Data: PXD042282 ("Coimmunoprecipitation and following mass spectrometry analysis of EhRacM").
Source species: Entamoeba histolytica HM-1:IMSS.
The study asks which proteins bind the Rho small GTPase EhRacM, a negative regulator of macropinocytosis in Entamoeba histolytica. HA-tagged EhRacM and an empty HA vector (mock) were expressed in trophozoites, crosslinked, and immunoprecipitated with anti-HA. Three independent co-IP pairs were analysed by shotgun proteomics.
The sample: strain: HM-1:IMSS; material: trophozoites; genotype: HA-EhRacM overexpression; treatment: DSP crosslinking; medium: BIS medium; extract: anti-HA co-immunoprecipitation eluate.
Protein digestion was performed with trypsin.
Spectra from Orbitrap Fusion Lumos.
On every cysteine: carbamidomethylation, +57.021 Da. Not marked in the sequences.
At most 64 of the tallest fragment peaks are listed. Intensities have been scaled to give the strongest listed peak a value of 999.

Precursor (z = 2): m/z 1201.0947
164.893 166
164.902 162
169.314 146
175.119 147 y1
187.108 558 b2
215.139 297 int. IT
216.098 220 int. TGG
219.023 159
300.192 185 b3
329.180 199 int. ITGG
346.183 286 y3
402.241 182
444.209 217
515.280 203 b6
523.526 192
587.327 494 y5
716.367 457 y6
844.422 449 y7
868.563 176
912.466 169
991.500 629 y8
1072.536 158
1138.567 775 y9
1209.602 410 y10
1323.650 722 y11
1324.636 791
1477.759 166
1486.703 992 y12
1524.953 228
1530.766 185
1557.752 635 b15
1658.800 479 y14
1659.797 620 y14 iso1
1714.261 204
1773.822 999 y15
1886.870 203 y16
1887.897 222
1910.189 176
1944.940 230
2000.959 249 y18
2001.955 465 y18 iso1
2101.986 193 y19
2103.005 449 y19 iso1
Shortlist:
- SVITGGIDTAYNAFFQELQNGR, very high
Elemental formula: C106H161N29O35; Calculated monoisotopic mass: 2400.1710 Da; Intensity explained: 74%; Observed mass: 2400.175 Da; Stretches of unproven order: S1-V2, T9-A10, L18-Q19, N20-G21